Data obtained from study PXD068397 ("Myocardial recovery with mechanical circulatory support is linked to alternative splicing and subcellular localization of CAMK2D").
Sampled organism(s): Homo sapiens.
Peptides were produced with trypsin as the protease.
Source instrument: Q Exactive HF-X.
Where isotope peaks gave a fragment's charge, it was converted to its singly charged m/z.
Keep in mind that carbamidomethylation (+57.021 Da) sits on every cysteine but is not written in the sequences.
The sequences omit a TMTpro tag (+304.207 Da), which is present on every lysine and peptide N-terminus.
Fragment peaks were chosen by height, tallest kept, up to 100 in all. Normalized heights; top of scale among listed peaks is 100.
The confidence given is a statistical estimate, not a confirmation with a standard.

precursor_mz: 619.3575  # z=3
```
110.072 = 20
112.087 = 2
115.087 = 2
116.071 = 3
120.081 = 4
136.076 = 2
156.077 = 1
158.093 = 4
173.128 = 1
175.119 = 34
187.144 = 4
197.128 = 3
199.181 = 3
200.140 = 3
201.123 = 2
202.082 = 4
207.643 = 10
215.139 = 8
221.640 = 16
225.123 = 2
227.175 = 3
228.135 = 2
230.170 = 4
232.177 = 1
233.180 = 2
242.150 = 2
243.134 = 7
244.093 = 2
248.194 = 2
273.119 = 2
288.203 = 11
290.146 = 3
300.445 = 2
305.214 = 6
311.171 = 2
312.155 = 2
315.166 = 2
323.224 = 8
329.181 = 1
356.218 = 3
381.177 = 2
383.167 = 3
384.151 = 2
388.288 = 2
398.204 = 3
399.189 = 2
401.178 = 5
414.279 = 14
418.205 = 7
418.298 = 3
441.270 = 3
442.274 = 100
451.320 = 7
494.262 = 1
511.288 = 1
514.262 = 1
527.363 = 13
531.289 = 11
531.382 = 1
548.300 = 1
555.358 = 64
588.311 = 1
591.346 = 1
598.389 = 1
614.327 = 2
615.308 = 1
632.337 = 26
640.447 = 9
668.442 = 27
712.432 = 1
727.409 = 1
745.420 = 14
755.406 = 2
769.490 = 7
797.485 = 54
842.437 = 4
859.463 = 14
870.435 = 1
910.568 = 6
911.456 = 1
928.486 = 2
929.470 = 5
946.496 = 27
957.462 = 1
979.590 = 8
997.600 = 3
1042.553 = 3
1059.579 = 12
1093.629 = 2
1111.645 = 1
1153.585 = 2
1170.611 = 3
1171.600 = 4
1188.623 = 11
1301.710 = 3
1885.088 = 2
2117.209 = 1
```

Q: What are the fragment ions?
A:
- 175.119: y1
- 290.146: y2
- 418.205: y3
- 531.289: y4
- 632.337: y5
- 745.420: y6
- 859.463: y7
- 946.496: y8
- 1059.579: y9
- 1188.623: y10
- 1301.710: y11
- 442.274: b1
- 221.640: b1²⁺
- 555.358: b2
- 668.442: b3
- 797.485: b4
- 910.568: b5
- 997.600: b6
- 1111.645: b7
- 158.093: y1-NH3
- 273.119: y2-NH3
- 401.178: y3-NH3
- 514.262: y4-NH3
- 614.327: y5-H2O
- 615.308: y5-NH3
- 727.409: y6-H2O
- 842.437: y7-NH3
- 928.486: y8-H2O
- 929.470: y8-NH3
- 1042.553: y9-NH3
- 1170.611: y10-H2O
- 1171.600: y10-NH3
- 979.590: b6-H2O
- 1093.629: b7-H2O
- 414.279: a1
- 527.363: a2
- 640.447: a3
- 769.490: a4
- 173.128: LS-CO internal
- 187.144: LT-CO internal
- 197.128: LT-H2O internal
- 199.181: IL-CO internal
- 200.140: NL-CO internal
- 201.123: LS internal
- 202.082: SN internal
- 215.139: LT internal
- 225.123: LE-H2O internal
- 227.175: IL internal
- 228.135: NL internal
- 242.150: IQ internal
- 243.134: LE internal
- 244.093: QD internal
- 311.171: NLT-H2O internal
- 315.166: LSN internal
- 329.181: NLT internal
- 356.218: ILE internal
- 110.072: imm H
- 112.087: imm R-NH3
- 305.214: intact tag

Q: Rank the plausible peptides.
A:
1. HILELSNLTIQDR [0.99]

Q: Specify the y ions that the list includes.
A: y1, y2, y3, y4, y5, y6, y7, y8, y9, y10 and y11.